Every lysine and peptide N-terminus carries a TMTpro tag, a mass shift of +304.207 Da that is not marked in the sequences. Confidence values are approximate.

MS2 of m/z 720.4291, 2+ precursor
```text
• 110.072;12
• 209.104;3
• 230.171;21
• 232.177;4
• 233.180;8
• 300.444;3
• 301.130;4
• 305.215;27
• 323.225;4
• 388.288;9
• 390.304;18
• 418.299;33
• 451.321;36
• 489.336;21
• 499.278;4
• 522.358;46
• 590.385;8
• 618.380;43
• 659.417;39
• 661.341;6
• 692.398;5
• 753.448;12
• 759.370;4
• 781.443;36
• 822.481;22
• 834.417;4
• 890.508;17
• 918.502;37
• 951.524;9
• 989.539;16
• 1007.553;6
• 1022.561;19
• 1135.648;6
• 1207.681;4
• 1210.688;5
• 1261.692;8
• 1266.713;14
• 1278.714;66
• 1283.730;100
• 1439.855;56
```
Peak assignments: 1439.855 prec | 522.358 y2 | 618.380 b3 | 659.417 y3 | 918.502 b5 | 781.443 b4 | 451.321 y1 | 418.299 b1 | 305.215 cleaved tag | 822.481 y4 | 489.336 b2 | 1022.561 y6 | 390.304 a1 | 890.508 a5 | 989.539 b6 | 110.072 immonium H | 753.448 a4 | 951.524 y5 | 590.385 a3 | 301.130 int. YH | 209.104 int. HA
Best match: LAEYHAK (99%)
Mods: only the fixed ones
Mass error: +0.5 ppm
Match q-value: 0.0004
Measured neutral mass: 1438.844 Da

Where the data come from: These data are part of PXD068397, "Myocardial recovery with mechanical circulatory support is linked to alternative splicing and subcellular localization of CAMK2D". Organism(s): Homo sapiens. Digestion enzyme: trypsin. Instrument for these spectra: Q Exactive HF-X. Note that fragments of known charge are reported as if singly charged.